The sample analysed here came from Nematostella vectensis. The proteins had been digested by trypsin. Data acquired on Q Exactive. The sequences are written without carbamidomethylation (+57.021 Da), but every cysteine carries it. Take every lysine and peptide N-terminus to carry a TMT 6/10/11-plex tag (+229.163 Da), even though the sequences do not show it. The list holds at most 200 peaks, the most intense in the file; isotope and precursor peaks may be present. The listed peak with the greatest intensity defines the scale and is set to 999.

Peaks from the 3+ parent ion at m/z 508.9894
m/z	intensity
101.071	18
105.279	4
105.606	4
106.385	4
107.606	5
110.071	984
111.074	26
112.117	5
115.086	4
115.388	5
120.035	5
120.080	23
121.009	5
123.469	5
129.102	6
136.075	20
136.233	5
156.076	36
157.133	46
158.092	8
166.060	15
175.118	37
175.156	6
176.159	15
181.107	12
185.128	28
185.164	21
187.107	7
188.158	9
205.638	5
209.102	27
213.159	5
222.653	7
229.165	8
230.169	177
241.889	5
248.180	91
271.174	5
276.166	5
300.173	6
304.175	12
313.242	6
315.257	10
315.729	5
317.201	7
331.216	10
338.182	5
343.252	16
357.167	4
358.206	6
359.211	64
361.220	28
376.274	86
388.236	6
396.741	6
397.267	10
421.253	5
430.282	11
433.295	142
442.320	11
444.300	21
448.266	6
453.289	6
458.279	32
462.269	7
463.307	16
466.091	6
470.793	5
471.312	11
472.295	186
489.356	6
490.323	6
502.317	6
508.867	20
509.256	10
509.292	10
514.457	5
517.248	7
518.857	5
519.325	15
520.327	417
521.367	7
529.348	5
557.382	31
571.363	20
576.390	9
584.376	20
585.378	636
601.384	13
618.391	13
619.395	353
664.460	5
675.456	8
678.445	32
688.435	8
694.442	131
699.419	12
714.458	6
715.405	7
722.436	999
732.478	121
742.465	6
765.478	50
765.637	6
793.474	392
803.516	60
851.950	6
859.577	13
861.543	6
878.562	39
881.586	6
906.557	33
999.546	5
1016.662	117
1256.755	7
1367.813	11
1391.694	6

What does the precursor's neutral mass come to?
1523.946 Da, found by subtracting 1.00728 from the m/z and multiplying the difference by 3.

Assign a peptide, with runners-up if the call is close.
- EIIHAIVSGK [99%]

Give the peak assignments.
110.071 Imm-H, 111.074 Imm-H isotope, 157.133 int AI-CO, 181.107 int HA-CO, 185.128 int AI, 185.164 int IV-CO, 187.107 int VS, 209.102 int HA, 213.159 int IV, 230.169 tag ion, 331.216 a1, 359.211 b1, 376.274 y1, 388.236 b5-H2O^2, 421.253 int HAIV, 433.295 y2, 444.300 a2, 470.793 y7^2, 472.295 b2, 502.317 y3-H2O, 520.327 y3, 557.382 a3, 585.378 b3, 601.384 y4-H2O, 619.395 y4, 694.442 a4, 722.436 b4, 732.478 y5, 765.478 a5, 793.474 b5, 803.516 y6, 878.562 a6, 906.557 b6

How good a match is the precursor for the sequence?
The mass error is +1.5 ppm, as the calculated m/z is 508.9886.

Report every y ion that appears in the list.
y1, y2, y3, y4, y5, y6 and y7.

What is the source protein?
Uncharacterized protein (NEMVEDRAFT_v1g246737, A7SQB5), residues 87 to 96.

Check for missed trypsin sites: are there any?
None present.